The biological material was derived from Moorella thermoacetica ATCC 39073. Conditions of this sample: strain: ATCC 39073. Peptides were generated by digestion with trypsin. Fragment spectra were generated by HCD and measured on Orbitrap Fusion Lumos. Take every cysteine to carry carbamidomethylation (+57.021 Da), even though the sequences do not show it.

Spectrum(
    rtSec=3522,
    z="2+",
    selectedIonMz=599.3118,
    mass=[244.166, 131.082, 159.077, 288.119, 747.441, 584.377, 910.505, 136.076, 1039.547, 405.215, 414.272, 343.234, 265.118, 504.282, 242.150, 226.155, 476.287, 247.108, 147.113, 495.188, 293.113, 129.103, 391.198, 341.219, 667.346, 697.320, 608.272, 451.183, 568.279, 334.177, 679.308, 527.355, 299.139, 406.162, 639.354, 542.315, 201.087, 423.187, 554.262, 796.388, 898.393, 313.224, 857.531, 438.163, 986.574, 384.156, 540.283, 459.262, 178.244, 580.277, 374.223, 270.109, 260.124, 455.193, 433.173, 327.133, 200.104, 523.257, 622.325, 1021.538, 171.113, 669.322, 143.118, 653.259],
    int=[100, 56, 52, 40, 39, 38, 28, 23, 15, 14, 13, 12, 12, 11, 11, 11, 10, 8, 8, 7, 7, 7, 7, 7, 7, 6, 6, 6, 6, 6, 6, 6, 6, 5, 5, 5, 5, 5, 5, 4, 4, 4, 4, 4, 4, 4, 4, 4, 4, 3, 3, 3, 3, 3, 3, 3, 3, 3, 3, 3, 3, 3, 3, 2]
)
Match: SAEYYGIAVPK, probability 0.99
Mods: none | Molecular formula: C56H84N12O17 | Monoisotopic mass: 1196.6077 Da | Share of listed intensity explained: 79% | Stretches of unproven order: S1-A2
What each peak is:
147.113,y(1)
244.166,y(2)
343.234,y(3)
414.272,y(4)
527.355,y(5)
584.377,y(6)
747.441,y(7)
374.223,y(7)²⁺
910.505,y(8)
1039.547,y(9)
159.077,b(2)
288.119,b(3)
451.183,b(4)
129.103,y(1)-H2O
226.155,y(2)-H2O
1021.538,y(9)-H2O
270.109,b(3)-H2O
433.173,b(4)-H2O
653.259,b(6)-H2O
131.082,a(2)
260.124,a(3)
423.187,a(4)
143.118,int(GI-CO)
171.113,int(GI)
201.087,int(AE)
242.150,int(GIA)
265.118,int(EY-CO)
293.113,int(EY)
299.139,int(YY-CO)
327.133,int(YY)
334.177,int(YGI)
341.219,int(GIAV)
384.156,int(YYG)
405.215,int(YGIA)
136.076,imm Y